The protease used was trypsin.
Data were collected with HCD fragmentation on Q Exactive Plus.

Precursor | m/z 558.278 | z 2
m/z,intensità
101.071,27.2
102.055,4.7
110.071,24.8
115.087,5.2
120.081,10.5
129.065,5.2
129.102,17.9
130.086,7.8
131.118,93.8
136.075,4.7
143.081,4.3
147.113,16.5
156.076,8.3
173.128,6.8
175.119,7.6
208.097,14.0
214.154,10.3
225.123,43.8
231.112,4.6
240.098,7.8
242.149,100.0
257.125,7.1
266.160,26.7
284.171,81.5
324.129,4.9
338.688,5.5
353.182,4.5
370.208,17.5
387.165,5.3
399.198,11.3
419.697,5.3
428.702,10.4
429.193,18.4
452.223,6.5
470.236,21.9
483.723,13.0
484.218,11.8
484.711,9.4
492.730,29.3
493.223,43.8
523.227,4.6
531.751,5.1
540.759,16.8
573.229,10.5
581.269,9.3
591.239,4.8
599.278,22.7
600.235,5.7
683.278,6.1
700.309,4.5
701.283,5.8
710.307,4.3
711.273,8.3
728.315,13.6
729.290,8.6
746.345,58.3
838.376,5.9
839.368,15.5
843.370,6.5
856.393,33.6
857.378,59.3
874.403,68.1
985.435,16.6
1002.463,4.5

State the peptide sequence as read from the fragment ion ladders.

The precursor sits at m/z 558.278 with charge 2+, so the neutral mass is 1114.541 Da.

y ladder (C-terminus first), start = water + proton (19.018):
y1 147.113: +128.095 = K
y2 284.171: +137.058 = H
y3 399.198: +115.027 = D
y4 470.236: +71.038 = A
y5 599.278: +129.042 = E
y6 746.345: +147.067 = F
y7 874.403: +128.058 = Q
y8 1002.463: +128.060 = Q
Step from the final y ion to the whole peptide (MH+): 113.09 = L/I

b series, N-terminal end first, starting from the mass of a proton (1.007):
b2 242.149: +241.142 = a gap that fits L/I + Q (order open)
b3 370.208: +128.059 = Q

The spectrum matches LQQFEADHK, whose calculated mass is 1114.541 Da. The masses do not tell L from I, so that choice is not read from the ladders.

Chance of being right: 0.99
Fragment ions: immonium Q 101.07, immonium E 102.06, immonium H 110.07, immonium F 120.08, y1-H2O 129.10, y1-NH3 130.09, y1 147.11, a2 214.15, b2-NH3 225.12, b2 242.15, internal QQ 257.13, y2-H2O 266.16, y2 284.17, internal ADH 324.13, b3-NH3 353.18, b3 370.21, y3 399.20, y7-H2O++ 428.70, y7-NH3++ 429.19, y4-H2O 452.22, y4 470.24, y8-H2O++ 492.73, y8-NH3++ 493.22, y5-H2O 581.27, y5 599.28, y6 746.35, y7-H2O 856.39, y7-NH3 857.38, y7 874.40, y8-NH3 985.44, y8 1002.46